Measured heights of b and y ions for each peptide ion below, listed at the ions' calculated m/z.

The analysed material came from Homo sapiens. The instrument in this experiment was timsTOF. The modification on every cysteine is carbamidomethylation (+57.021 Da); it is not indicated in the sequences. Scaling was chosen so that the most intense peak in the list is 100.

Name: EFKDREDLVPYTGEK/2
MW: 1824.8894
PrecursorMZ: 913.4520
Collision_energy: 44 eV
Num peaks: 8
434.225 94 y4
520.240 100 b4
694.341 88 y6
793.409 13 y7
920.411 99 b7
1033.495 36 b8
1132.563 21 b9
1306.664 10 y11

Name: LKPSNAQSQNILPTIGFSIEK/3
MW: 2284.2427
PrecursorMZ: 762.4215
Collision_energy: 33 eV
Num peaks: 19
496.277 53 y9^2
534.775 29 b10^2
540.314 26 b5
552.819 37 y10^2
591.317 45 b11^2
611.351 37 b6
623.340 15 y5
647.859 100 b12^2
680.361 20 y6
739.410 49 b7
793.445 20 y7
894.493 23 y8
954.500 18 b9
991.546 68 y9
1022.539 33 y19^2
1068.543 14 b10
1104.630 28 y10
1181.627 26 b11
1294.711 27 b12

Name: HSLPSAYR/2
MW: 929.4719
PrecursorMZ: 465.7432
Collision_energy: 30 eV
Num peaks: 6
225.098 36 b2
496.251 52 y4
593.304 95 y5
706.388 71 y6
756.367 24 b7
793.420 100 y7

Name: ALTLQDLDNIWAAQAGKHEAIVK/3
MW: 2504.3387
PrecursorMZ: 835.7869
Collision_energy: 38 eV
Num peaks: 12
286.176 80 b3
527.319 41 b5
704.888 58 y13^2
761.430 63 y14^2
875.965 50 y16^2
881.520 32 y8
932.507 100 y17^2
952.557 43 y9
990.021 92 y18^2
1054.050 49 y19^2
1151.653 38 y11
1161.116 54 y21^2

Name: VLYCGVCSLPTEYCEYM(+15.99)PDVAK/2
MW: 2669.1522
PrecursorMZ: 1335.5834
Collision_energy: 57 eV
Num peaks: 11
376.223 31 b3
529.298 28 y5
593.275 31 b5
676.333 84 y6
692.344 48 b6
839.397 100 y7
852.374 24 b7
939.406 45 b8
1052.490 45 b9
1128.470 40 y9
1618.676 8 y13

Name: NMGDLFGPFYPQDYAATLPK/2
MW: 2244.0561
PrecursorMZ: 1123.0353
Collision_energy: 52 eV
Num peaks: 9
246.091 100 b2
418.139 30 b4
531.223 48 b5
678.292 42 b6
735.313 50 b7
878.462 6 y8
979.434 79 b9
1103.573 48 y10
1142.498 25 b10

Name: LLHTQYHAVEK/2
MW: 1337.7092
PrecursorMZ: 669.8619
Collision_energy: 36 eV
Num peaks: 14
276.155 41 y2
364.234 100 b3
375.224 75 y3
446.261 84 y4
465.282 59 b4
583.320 25 y5
593.341 19 b5
746.383 62 y6
874.442 91 y7
893.463 47 b7
964.500 44 b8
975.489 55 y8
1063.568 34 b9
1112.548 55 y9